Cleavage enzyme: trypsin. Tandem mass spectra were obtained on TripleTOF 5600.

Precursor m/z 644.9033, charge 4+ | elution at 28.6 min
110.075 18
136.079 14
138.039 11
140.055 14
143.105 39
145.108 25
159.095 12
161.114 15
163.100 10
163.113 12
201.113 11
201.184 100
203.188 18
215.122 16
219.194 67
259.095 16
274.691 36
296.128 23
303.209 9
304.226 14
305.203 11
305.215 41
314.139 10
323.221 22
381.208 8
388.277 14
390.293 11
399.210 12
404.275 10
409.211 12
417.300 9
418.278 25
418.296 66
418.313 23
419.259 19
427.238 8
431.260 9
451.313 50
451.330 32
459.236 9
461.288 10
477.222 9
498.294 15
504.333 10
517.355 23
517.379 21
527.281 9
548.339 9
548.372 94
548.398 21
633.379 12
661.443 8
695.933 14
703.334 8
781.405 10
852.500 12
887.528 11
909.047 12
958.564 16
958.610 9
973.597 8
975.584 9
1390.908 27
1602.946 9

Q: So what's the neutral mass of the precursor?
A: First m/z − 1.00728, then × 4: 2575.584 Da.

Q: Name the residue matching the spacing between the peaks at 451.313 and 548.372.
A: Taking the difference yields 97.059, in agreement with proline (P), residue mass 97.053.

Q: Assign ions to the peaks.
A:
274.691 → y2^2
390.293 → a1
418.296 → b1
451.313 → y1
517.355 → b2
548.372 → y2
633.379 → int EAK[+304.2054]
661.443 → y3
695.933 → b7^2
852.500 → b10^2
887.528 → b5
909.047 → b11^2
958.564 → b6
1390.908 → b7
1602.946 → b9

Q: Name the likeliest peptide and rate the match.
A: [+304.2054]-IVQIEAK[+304.2054]PN[+0.9840]TLVLPK[+304.2054]
Conf.: 0.90

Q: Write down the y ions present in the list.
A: y1, y2 and y3.

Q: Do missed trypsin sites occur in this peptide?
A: Zero.

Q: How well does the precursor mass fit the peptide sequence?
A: Compared with the calculated m/z (644.9093), the error amounts to -9.3 ppm.

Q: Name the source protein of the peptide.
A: Allergen Ara h 1, clone P41B (P43238), residues 214 to 228; the same sequence is also encoded elsewhere (other genes: 3).